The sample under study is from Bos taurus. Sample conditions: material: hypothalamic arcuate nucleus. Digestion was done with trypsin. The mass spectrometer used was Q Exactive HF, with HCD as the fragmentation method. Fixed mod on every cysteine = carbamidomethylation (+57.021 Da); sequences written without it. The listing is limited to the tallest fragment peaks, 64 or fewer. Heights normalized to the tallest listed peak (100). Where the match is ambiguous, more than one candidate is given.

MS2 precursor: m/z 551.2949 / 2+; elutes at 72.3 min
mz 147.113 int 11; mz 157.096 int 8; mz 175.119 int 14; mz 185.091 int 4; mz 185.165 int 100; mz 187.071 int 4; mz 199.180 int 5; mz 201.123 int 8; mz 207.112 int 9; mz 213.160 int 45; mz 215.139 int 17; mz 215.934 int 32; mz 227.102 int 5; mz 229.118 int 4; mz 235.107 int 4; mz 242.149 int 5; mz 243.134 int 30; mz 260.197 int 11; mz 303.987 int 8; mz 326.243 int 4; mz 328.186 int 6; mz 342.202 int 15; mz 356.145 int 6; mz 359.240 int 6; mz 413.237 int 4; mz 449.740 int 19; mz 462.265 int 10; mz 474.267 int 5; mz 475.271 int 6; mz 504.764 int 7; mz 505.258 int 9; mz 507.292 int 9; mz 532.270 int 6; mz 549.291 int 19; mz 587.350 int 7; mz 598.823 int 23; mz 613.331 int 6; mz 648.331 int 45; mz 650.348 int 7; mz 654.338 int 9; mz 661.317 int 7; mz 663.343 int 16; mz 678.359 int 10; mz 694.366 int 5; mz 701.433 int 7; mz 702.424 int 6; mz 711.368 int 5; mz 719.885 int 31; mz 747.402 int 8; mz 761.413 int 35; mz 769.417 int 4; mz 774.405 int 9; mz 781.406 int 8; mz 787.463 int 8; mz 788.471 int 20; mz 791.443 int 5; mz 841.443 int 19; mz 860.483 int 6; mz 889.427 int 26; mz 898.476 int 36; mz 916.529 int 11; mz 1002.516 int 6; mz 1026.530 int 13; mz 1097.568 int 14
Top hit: VLDLEDLER (99%)
Elemental formula: C47H80N12O18 | Calculated monoisotopic mass: 1100.5714 Da | Precursor mass error: +3.5 ppm | Share of listed intensity explained: 27% | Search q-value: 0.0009 | Protein: Disheveled-associated activator of morphogenesis 1 (DAAM1, A0A3Q1MPI7) | Protein positions: 675-683 | Neutral mass: 1100.575 Da | Order not shown by the fragments: D6-E8
Explained peaks: [(185.165, "a2"), (213.160, "b2"), (889.427, "y7"), (342.202, "int(LDL)"), (175.119, "y1"), (774.405, "y6"), (661.317, "y5"), (532.270, "y4"), (1002.516, "y8"), (328.186, "b3")]
Another precursor seems to contribute: LVLEVAQHLGESTVR, 3+, precursor 550.98. Ions: b3 326.243, y4 462.265, y6 648.331, y7 761.413, y8 898.476, y9 1026.530, y10 1097.568